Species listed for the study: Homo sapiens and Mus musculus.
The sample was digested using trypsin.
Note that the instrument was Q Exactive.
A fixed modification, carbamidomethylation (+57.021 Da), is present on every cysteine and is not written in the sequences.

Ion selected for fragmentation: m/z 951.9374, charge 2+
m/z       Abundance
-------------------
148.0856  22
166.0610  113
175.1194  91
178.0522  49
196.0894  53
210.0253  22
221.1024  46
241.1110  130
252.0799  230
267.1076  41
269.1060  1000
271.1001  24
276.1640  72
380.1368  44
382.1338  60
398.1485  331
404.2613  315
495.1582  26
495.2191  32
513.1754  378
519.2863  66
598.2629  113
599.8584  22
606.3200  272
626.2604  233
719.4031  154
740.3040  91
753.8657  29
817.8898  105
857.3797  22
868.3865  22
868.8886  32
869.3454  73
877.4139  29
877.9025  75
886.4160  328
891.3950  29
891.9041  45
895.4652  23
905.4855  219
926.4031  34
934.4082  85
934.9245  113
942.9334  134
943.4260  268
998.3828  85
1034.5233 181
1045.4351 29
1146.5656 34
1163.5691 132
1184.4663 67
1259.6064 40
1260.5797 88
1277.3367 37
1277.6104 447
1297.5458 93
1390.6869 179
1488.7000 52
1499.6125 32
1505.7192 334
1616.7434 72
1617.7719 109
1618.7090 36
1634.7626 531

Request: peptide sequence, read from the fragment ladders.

The 2+ precursor ion, m/z 951.9374, has neutral mass 1901.860 Da.

y series, C-terminal residue first, counted from water plus a proton (19.018):
y1 175.1194: +156.1016 = R
y2 276.1640: +101.0446 = T
y3 404.2613: +128.0973 = K
y4 519.2863: +115.0250 = D
y5 606.3200: +87.0337 = S
y6 719.4031: +113.0831 = L/I
y7 905.4855: +186.0824 = W
y8 1034.5233: +129.0378 = E
y9 1163.5691: +129.0458 = E
y10 1277.6104: +114.0413 = N
y11 1390.6869: +113.0765 = L/I
y12 1505.7192: +115.0323 = D
y13 1634.7626: +129.0434 = E
From the final y ion to the whole peptide (MH+): 268.10 = possibly H + M

We read the b series from the N-terminus, starting from a proton (1.007):
b2 269.1060: +268.0987 = possibly H + M
b3 398.1485: +129.0425 = E
b4 513.1754: +115.0269 = D
b5 626.2604: +113.0850 = L/I
b6 740.3040: +114.0436 = N
b7 869.3454: +129.0414 = E
b8 998.3828: +129.0374 = E
b9 1184.4663: +186.0835 = W
b10 1297.5458: +113.0795 = L/I
b12 1499.6125: +202.0667 = possibly A + M, or D + S
Last b ion to whole peptide (MH+, less water): 385.24 = a gap, left open

The steps fix (268.0987 Da)EDLNEEWLSDKTR, where a mass stands for residues that they leave open. Any L could be I.

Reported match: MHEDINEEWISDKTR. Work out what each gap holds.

MH accounts for the 268.0987 gap (calc. 268.099).
Peptide mass: 1901.858 Da (calculated).

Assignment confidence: secure
Annotated peaks:
m/z 175.1194: y1
m/z 276.1640: y2
m/z 404.2613: y3
m/z 519.2863: y4
m/z 606.3200: y5
m/z 719.4031: y6
m/z 905.4855: y7
m/z 1034.5233: y8
m/z 1163.5691: y9
m/z 1277.6104: y10
m/z 1390.6869: y11
m/z 1505.7192: y12
m/z 1634.7626: y13
m/z 817.8898: y13^2
m/z 886.4160: y14^2
m/z 269.1060: b2
m/z 398.1485: b3
m/z 513.1754: b4
m/z 626.2604: b5
m/z 740.3040: b6
m/z 869.3454: b7
m/z 998.3828: b8
m/z 1184.4663: b9
m/z 1297.5458: b10
m/z 1499.6125: b12
m/z 1259.6064: y10-18
m/z 1260.5797: y10-17
m/z 1488.7000: y12-17
m/z 1616.7434: y13-18
m/z 877.4139: y14-18^2
m/z 877.9025: y14-17^2
m/z 380.1368: b3-18
m/z 241.1110: a2
m/z 598.2629: a5
m/z 942.9334: precursor-18^2
m/z 943.4260: precursor-17^2
m/z 267.1076: internal HE
m/z 382.1338: internal HED
m/z 495.2191: internal HEDI